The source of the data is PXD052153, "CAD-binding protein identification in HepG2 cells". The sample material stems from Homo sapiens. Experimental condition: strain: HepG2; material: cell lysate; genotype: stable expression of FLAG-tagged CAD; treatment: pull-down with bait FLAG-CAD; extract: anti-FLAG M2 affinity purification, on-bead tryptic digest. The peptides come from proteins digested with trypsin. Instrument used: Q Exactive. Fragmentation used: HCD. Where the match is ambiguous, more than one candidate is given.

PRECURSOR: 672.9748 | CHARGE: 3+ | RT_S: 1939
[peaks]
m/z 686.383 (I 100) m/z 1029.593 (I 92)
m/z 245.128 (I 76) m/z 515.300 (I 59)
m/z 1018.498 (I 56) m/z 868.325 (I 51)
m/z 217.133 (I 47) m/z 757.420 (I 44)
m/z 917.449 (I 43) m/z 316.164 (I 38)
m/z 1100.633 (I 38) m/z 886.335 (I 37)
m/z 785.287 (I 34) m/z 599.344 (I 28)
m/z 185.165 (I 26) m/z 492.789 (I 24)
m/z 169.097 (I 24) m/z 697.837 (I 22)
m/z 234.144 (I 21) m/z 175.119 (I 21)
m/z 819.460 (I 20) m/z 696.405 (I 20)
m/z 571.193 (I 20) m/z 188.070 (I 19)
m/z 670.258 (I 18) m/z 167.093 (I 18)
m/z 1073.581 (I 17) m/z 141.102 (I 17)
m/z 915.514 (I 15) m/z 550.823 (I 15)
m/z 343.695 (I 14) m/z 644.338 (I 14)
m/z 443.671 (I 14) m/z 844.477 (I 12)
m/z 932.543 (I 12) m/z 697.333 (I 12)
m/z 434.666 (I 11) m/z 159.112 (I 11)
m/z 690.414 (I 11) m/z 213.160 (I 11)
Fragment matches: 686.383 -> y6, 1018.498 -> y9, 868.325 -> b7-H2O, 757.420 -> y7, 917.449 -> y8, 886.335 -> b7, 785.287 -> b6, 169.097 -> internal-AP, 175.119 -> y1, 571.193 -> b4, 670.258 -> b5, 167.093 -> a1, 141.102 -> internal-AP-CO, 343.695 -> y6++, 443.671 -> b7++, 434.666 -> b7-H2O++
Proposed sequence: [+57.0215]-HTDC[+57.0215]VDTITC[+57.0215]APTEAIR
Confidence: very weak, 35%
Other contenders: H[+57.0215]TDC[+57.0215]VDTITC[+57.0215]APTEAIR - very weak, 30%; HTD[+57.0215]C[+57.0215]VDTITC[+57.0215]APTEAIR - very weak, 5%
These differ only in where the modification sits.
Neutral mass: 2015.903 Da